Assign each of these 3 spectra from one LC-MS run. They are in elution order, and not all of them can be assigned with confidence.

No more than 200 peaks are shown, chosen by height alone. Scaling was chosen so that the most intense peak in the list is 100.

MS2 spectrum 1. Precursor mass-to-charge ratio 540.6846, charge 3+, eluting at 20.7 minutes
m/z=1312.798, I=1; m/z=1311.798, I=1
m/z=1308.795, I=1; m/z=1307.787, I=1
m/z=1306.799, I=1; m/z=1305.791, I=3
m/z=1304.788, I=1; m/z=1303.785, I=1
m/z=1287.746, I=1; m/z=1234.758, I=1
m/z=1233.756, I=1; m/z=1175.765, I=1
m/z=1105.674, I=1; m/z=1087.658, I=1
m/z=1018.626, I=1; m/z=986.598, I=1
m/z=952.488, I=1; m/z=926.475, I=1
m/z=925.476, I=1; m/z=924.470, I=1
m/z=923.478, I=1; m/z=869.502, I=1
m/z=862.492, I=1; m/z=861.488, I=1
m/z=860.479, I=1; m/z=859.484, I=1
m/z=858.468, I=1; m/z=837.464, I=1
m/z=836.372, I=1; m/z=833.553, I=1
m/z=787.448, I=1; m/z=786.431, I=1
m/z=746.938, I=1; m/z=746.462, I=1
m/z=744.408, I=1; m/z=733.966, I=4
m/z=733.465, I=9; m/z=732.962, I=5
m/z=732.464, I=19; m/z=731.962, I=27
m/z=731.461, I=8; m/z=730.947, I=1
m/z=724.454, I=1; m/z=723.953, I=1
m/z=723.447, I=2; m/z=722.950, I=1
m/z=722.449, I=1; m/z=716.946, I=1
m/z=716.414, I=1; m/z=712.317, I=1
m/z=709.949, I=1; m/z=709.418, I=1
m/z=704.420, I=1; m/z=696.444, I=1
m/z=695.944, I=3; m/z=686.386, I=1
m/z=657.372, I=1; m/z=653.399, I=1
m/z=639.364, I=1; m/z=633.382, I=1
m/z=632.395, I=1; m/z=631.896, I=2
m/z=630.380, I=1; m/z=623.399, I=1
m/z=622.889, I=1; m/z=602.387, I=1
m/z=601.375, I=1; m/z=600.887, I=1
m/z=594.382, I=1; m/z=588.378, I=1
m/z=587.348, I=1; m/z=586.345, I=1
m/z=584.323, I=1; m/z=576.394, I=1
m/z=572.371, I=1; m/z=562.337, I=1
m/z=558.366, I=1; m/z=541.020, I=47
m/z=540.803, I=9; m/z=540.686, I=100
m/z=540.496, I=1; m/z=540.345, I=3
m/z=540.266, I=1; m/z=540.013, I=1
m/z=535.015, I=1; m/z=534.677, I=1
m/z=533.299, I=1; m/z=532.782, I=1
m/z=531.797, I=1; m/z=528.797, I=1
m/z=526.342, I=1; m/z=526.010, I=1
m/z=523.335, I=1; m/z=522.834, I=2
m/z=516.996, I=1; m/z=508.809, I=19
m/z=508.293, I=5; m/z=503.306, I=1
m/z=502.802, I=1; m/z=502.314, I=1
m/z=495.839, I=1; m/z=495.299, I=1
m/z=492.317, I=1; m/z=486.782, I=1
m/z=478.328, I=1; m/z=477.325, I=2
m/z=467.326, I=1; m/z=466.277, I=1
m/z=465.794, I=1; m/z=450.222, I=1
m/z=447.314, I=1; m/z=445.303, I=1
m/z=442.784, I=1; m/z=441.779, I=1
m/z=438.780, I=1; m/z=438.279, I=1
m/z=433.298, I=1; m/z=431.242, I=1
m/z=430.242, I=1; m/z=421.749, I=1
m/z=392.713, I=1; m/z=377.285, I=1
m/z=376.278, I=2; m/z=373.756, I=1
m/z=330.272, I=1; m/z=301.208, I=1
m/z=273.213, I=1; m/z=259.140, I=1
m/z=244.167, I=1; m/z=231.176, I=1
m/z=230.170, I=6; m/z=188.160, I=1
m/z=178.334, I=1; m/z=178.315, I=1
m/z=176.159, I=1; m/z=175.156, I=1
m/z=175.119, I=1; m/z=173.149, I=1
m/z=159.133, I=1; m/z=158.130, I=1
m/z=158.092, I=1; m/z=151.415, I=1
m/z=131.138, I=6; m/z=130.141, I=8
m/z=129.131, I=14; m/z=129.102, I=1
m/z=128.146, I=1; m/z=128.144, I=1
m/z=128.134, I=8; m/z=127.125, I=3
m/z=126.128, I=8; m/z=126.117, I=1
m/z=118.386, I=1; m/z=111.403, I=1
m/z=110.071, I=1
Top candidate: K(tmt)SGGAGK(tmt)VTK(tmt), probability 65%; alternatively (tmt)-KSGGAGK(tmt)VTK(tmt), probability 25%
The fragments leave the site open.
Ions assigned for the first candidate: y1 +K(tmt) = 376.28, y2 +T = 477.33, y3 +V = 576.39, y4^2 +K(tmt) = 467.33, y5^2 +G = 495.84, y8 +GGA = 1175.77, y8^2 = 588.38, y9^2 +S = 631.90, b2 +K(tmt)S = 445.30, b3 +G = 502.31, b5 +GA = 630.38, b7^2 +GK(tmt) = 522.83, b8^2 +V = 572.37, b9^2 +T = 622.89, a1 = 330.27, a5 = 602.39, precursor-18^3 = 534.68, precursor^3 = 540.69, whole tag = 230.17, tag reporter = 126.12, tag reporter = 126.13, tag reporter = 127.13, tag reporter = 128.13, tag reporter = 129.13, tag reporter = 130.14, tag reporter = 131.14, whole tag 13C = 231.18, y2 13C = 478.33, b7^2 13C = 523.34, precursor-18^3 13C = 535.02, precursor^3 13C = 541.02, y9^2 13C = 632.40

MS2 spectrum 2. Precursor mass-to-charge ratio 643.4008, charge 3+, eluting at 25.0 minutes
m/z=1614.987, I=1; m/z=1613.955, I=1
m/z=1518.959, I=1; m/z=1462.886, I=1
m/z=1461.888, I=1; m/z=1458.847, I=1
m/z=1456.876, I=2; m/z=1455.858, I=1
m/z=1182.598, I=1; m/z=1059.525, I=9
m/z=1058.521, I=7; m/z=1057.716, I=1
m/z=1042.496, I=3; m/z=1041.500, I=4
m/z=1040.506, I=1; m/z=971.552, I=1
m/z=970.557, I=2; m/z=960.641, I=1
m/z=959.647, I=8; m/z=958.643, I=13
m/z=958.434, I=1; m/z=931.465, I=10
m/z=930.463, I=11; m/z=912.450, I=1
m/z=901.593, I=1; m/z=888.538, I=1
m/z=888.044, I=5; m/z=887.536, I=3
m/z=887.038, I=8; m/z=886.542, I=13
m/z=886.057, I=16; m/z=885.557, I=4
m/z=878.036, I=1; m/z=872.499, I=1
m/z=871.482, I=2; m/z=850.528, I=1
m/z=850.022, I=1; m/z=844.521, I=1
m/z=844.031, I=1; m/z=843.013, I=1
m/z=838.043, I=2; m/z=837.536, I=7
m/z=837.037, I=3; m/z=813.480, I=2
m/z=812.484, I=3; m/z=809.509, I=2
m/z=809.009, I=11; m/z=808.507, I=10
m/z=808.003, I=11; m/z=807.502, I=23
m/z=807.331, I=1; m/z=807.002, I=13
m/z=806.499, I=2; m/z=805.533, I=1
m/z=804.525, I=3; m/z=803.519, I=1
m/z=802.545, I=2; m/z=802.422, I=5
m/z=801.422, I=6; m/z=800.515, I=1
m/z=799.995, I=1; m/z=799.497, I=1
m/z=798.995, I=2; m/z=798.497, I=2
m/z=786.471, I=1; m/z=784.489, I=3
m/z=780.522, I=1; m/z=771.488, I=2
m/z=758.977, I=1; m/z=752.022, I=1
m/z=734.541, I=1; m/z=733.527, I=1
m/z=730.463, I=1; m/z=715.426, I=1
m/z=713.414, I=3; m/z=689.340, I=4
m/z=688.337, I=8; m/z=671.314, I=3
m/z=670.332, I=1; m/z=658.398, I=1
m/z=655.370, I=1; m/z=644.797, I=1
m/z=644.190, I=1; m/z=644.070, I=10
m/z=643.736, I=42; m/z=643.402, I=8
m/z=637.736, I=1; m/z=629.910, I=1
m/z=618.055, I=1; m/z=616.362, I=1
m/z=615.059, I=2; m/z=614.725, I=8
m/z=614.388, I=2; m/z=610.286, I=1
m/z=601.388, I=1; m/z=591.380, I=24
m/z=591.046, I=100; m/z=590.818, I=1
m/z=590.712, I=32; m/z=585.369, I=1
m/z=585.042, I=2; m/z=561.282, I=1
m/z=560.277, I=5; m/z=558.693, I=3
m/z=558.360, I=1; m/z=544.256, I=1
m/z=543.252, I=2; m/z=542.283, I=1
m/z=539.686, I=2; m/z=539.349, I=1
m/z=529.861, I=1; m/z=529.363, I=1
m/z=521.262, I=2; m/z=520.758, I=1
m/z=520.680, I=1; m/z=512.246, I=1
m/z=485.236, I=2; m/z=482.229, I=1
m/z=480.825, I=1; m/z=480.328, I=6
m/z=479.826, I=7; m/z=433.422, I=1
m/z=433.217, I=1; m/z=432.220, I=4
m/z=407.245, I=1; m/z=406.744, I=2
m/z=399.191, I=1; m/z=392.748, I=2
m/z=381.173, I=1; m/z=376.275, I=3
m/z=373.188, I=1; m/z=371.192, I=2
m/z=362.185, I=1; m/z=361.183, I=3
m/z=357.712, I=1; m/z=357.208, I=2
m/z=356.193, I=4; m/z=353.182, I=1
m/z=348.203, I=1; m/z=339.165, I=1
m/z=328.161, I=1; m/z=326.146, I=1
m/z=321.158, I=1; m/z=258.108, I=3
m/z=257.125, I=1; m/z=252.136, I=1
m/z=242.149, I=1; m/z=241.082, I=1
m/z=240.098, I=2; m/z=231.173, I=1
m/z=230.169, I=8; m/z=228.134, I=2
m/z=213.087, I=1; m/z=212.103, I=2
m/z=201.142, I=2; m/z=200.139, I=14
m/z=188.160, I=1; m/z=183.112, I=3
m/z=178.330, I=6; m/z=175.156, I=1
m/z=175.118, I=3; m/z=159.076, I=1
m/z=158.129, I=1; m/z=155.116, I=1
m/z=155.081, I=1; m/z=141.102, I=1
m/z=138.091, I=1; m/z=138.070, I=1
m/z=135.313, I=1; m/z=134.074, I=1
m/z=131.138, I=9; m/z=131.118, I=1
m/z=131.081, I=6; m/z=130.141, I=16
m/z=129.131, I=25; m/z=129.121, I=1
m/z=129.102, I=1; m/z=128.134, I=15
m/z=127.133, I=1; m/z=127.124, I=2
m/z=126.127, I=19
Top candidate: SAPGGGSK(tmt)VPQK(tmt)K(tmt), probability 70%; alternatively something unlisted, probability 30%
Ions assigned: y1 +K(tmt) = 376.28, y2 +K(tmt) = 733.53, y4 +PQ = 958.64, y4^2 = 479.83, y5 +V = 1057.72, y5^2 = 529.36, y10^2 = 837.04, y10^3 = 558.36, y11^2 +P = 885.56, y11^3 = 590.71, y12^3 +A = 614.39, b2 +SA = 159.08, b8 = 871.48, b9 +V = 970.56, a3 = 228.13, precursor^3 = 643.40, whole tag = 230.17, tag reporter = 126.13, tag reporter = 127.12, tag reporter = 127.13, tag reporter = 128.13, tag reporter = 129.13, tag reporter = 130.14, tag reporter = 131.14, whole tag 13C = 231.17, y4^2 13C = 480.33, y4^2 13C2 = 480.83, y5^2 13C = 529.86, y4 13C = 959.65, b9 13C = 971.55

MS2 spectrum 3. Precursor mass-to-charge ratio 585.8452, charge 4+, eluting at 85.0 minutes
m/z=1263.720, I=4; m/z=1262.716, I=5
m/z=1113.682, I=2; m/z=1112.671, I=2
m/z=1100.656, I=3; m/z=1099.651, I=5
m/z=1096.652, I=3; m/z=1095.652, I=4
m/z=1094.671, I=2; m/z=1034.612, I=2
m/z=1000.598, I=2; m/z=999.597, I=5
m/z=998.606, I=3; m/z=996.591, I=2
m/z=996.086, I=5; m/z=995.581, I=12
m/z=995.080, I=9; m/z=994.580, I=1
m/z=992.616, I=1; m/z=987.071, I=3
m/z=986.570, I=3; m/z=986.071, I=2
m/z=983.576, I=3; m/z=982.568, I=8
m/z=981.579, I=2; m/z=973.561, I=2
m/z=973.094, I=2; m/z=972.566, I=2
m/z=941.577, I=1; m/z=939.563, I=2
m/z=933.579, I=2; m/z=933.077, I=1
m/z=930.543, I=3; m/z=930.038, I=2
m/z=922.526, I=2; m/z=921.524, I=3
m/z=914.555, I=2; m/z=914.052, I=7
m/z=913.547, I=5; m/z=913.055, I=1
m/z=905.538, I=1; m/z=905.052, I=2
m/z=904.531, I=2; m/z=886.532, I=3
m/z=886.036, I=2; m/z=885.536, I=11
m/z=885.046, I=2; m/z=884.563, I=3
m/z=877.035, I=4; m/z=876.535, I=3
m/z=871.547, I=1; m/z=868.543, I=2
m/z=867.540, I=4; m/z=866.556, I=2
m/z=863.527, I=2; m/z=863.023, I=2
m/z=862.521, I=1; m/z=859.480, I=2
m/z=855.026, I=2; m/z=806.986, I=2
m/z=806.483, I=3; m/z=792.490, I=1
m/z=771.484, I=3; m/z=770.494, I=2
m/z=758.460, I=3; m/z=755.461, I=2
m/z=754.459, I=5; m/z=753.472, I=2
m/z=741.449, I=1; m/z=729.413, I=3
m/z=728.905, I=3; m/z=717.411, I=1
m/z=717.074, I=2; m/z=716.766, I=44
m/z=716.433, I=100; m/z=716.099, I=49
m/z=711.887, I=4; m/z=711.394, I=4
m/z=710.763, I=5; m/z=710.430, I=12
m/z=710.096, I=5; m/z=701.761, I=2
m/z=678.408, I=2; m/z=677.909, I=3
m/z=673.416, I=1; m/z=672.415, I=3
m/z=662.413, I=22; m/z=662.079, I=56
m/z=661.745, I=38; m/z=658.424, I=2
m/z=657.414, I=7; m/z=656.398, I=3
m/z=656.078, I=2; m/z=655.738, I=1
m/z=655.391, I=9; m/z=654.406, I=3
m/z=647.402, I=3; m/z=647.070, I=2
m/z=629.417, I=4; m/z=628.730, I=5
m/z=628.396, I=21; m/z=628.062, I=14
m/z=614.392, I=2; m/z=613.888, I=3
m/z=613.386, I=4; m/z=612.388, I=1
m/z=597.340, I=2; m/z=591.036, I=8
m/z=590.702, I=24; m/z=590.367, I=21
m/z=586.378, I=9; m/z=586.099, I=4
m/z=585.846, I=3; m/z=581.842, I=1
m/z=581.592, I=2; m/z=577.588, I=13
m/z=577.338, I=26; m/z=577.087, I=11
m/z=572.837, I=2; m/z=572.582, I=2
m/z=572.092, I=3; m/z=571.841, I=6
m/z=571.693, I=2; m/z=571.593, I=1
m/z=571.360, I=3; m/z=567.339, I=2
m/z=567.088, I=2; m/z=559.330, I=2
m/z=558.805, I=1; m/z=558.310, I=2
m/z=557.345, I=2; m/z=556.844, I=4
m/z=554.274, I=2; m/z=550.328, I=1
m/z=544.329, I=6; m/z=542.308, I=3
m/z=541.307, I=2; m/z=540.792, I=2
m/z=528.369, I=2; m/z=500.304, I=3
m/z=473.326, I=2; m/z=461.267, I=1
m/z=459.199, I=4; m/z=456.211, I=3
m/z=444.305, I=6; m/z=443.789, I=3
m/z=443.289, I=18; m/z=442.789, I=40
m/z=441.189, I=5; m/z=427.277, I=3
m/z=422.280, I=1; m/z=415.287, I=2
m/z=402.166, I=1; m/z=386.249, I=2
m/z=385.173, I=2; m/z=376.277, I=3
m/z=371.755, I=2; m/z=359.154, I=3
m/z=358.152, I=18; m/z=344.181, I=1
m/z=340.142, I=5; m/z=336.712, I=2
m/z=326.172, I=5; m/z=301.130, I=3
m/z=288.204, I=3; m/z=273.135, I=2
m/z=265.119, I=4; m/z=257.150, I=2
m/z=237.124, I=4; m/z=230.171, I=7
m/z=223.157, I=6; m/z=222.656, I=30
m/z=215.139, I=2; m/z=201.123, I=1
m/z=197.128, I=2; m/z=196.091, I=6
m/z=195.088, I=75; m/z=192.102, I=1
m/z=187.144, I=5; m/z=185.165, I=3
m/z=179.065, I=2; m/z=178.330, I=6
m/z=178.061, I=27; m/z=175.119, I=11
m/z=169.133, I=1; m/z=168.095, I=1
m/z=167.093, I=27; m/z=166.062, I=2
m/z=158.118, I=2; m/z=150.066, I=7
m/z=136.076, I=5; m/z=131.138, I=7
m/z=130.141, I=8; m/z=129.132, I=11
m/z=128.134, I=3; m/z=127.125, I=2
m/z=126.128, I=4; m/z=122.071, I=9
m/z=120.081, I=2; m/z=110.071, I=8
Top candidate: GHYTIGK(tmt)EIIDLVLDRIR, probability 99%
Mods: a TMT 6/10/11-plex tag on K7
Bonds covered: 17 of 17
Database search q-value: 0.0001
Ions assigned: y1 +R = 175.12, y2 +I = 288.20, y3 +R = 444.31, y3^2 = 222.66, y4 +D = 559.33, y5 +L = 672.42, y5^2 = 336.71, y6 +V = 771.48, y6^2 = 386.25, y7 +L = 884.56, y7^2 = 442.79, y8 +D = 999.60, y8^2 = 500.30, y9 +I = 1112.67, y9^2 = 556.84, y10^2 +I = 613.39, y11^2 +E = 677.91, y12^3 +K(tmt) = 571.36, y13^2 +G = 885.05, y13^3 = 590.37, y14^3 +I = 628.06, y15^3 +T = 661.75, y16^3 +Y = 716.10, y17^4 +H = 571.59, b2 +GH = 195.09, b3 +Y = 358.15, b4 +T = 459.20, b7 +IGK(tmt) = 986.57, b8^2 +E = 558.31, b11^2 +IID = 728.91, y3-17 = 427.28, y4-17 = 542.31, y5-18 = 654.41, y5-17 = 655.39, y6-18 = 753.47, y6-17 = 754.46, y7-18 = 866.56, y7-17 = 867.54, y8-18 = 981.58, y8-17 = 982.57, y9-18 = 1094.67, y9-17 = 1095.65, y13-17^2 = 876.54, y14-17^2 = 933.08, b3-18 = 340.14, b4-18 = 441.19, b5-18 = 554.27, a2 = 167.09, precursor-17^4 = 581.59, precursor^4 = 585.85, int(TI-28) = 187.14, int(TI-18) = 197.13, int(TI) = 215.14, int(YT-28) = 237.12, int(YT) = 265.12, int(HY-28) = 273.14, int(HY) = 301.13, int(GK(tmt)) = 415.29, int(IGK(tmt)) = 528.37, int(GK(tmt)E) = 544.33, int(TIGK(tmt)) = 629.42, int(IGK(tmt)E) = 657.41, imm. H = 110.07, imm. Y = 136.08, whole tag = 230.17, tag reporter = 126.13, tag reporter = 127.13, tag reporter = 128.13, tag reporter = 129.13, tag reporter = 130.14, tag reporter = 131.14, a2 13C = 168.10, b2 13C = 196.09, y3^2 13C = 223.16, b3 13C = 359.15, y7^2 13C = 443.29, y7^2 13C2 = 443.79, y9^2 13C = 557.35, y12^3 13C = 571.69, precursor-17^4 13C = 581.84, precursor^4 13C = 586.10, y13^3 13C = 590.70, y13^3 13C2 = 591.04, y10^2 13C = 613.89, y10^2 13C2 = 614.39, y14^3 13C = 628.40, y14^3 13C2 = 628.73, y5-17 13C = 656.40, y15^3 13C = 662.08, y15^3 13C2 = 662.41, y5 13C = 673.42, y11^2 13C = 678.41, y16^3 13C = 716.43, y16^3 13C2 = 716.77, b11^2 13C = 729.41, y6-17 13C = 755.46, y7-17 13C = 868.54, y13-17^2 13C = 877.04, y14-17^2 13C = 933.58, y8-17 13C = 983.58, y8 13C = 1000.60, y9-17 13C = 1096.65, y9 13C = 1113.68

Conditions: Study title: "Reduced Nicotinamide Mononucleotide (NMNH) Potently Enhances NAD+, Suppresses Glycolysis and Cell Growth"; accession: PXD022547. Sample species: Homo sapiens. The sample: material: cultured cells. Proteolysis was carried out with trypsin. Spectra were acquired by HCD fragmentation; the instrument was Orbitrap Fusion Lumos.